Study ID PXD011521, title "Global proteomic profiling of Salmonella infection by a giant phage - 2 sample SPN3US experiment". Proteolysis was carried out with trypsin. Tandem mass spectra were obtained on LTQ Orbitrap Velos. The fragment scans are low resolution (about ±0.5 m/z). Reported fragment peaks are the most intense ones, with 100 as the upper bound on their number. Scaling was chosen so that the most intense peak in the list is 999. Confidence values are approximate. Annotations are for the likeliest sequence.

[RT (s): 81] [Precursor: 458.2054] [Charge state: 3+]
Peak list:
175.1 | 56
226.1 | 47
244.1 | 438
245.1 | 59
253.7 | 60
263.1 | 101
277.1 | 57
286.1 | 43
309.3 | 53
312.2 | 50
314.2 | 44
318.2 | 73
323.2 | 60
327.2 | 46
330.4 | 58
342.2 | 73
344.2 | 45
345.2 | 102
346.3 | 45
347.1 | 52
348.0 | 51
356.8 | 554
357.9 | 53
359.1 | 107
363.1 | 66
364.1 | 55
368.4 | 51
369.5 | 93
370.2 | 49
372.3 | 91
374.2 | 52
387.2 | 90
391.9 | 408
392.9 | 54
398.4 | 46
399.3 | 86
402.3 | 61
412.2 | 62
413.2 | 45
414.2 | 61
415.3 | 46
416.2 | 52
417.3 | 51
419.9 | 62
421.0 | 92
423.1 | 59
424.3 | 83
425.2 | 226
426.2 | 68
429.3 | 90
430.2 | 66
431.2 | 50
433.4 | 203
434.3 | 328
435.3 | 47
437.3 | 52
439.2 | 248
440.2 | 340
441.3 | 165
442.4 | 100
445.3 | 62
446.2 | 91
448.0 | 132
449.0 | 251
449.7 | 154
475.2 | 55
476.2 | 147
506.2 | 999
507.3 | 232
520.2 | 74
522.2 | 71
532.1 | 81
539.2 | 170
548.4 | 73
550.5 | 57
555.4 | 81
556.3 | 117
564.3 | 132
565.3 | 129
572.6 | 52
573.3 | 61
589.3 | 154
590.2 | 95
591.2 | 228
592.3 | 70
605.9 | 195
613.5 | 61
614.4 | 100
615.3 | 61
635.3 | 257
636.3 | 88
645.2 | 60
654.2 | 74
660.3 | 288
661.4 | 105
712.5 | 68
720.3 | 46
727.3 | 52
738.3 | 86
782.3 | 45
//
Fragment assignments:
244.1  y2 +PK
359.1  y3 +D
506.2  y4 +F
635.3  y5 +E
782.3  y6 +F
391.9  y6++
363.1  b3 +GSW(+31.99)
476.2  b4 +L
591.2  b5 +D
738.3  b6 +F
434.3  b7++ +E
440.2  y7-H2O++
425.2  b7-H2O++
556.3  b9-H2O++
507.3  y4 iso1
592.3  b5 iso1
636.3  y5 iso1
Match: GSW(+31.99)LDFEFDPK
Match confidence: very likely, 85%
Mods: dioxidation on W3 | Mass error: -2.9 ppm | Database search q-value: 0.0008 | Residues whose order the peaks leave open: G1-W3, P10-K11